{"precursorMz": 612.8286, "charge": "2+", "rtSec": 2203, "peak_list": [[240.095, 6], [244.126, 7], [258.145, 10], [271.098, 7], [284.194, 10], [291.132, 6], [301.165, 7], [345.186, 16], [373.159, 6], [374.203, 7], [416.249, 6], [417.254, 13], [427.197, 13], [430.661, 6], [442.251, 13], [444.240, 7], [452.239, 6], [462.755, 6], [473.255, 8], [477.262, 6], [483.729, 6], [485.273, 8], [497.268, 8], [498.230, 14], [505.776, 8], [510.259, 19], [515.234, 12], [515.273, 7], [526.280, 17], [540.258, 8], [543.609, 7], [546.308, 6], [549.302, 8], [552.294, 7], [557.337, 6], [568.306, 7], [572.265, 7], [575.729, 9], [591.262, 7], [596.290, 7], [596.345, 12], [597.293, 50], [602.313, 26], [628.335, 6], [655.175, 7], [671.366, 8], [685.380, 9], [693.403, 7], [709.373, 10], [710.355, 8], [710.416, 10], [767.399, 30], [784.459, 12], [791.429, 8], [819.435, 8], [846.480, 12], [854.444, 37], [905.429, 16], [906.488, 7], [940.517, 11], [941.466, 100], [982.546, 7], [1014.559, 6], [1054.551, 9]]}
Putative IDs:
1) GLISSGLVAGVHD	99%
Mods: none
Formula: C53H89N15O18
Monoisotopic mass: 1223.6510 Da
Matched intensity: 39%
Backbone bonds with an ion: 9 of 12
Taxon: Caulobacter vibrioides
Observed mass: 1223.643 Da
Residues whose order the peaks leave open: G1-L2, G10-H12
Matched peaks: 941.466 is y10, 597.293 is y6, 854.444 is y9, 767.399 is y8, 498.230 is y5, 427.197 is y4, 258.145 is internal SGL, 284.194 is b3, 1054.551 is y11, 497.268 is b6-H2O, 515.273 is b6, 546.308 is b12++

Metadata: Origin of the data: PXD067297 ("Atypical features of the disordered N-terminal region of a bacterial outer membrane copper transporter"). In terms of species, the sample is from Caulobacter vibrioides NA1000. Conditions of this sample: strain: NA1000; medium: PYE. Peptides were produced with trypsin as the protease. Mass spectrometer: timsTOF Pro.